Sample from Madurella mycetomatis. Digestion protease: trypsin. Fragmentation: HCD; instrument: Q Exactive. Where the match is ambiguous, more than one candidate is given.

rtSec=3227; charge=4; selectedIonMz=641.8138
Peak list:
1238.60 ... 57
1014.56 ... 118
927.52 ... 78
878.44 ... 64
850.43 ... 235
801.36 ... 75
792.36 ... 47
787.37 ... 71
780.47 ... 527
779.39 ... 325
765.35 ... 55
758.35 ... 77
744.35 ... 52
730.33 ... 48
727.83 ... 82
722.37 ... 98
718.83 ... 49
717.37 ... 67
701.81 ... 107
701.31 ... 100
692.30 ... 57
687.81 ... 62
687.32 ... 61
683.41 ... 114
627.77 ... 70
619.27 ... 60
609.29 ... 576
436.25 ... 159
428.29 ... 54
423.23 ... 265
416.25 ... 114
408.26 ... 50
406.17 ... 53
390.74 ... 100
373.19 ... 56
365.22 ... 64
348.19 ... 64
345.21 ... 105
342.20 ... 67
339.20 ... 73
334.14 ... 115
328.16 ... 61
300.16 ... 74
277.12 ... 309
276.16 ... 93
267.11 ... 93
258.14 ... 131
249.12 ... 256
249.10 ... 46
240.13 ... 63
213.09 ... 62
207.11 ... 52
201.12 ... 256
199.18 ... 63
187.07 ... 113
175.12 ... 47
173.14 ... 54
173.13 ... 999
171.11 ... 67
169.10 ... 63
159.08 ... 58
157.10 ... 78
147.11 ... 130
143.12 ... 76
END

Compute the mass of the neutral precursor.
A neutral mass of 2563.226 Da follows from (m/z − 1.00728) × 4.

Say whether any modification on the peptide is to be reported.
No, there is none to report.

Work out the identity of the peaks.
y1 +K = 147.11, y2 +E = 276.16, y3 +F = 423.23, y5 +GE = 609.29, y6 +L = 722.37, y7 +G = 779.39, y8 +A = 850.43, b2 +SI = 201.12, b3 +F = 348.19, b12++ = 727.83, b13++ +F = 801.36, y2-H2O = 258.14, b12-H2O++ = 718.83, b13-H2O++ = 792.36, a2 = 173.13, int. GL-CO = 143.12, int. GE-CO = 159.08, int. GL = 171.11, int. GE = 187.07, int. EH-H2O = 249.10, int. FE-CO = 249.12, int. EH = 267.11, int. FE = 277.12, int. LGE = 300.16, int. GEF = 334.14

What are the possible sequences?
1) SIFEETHKEHESFLAGLGEFEK [almost certain]
Likely also present: GVLSFPPAVAPTK, charge 2, m/z 642.37; its peaks: b2 = 157.10, y3 = 345.21, y4 = 416.25, y7 = 683.41, y10 = 1014.56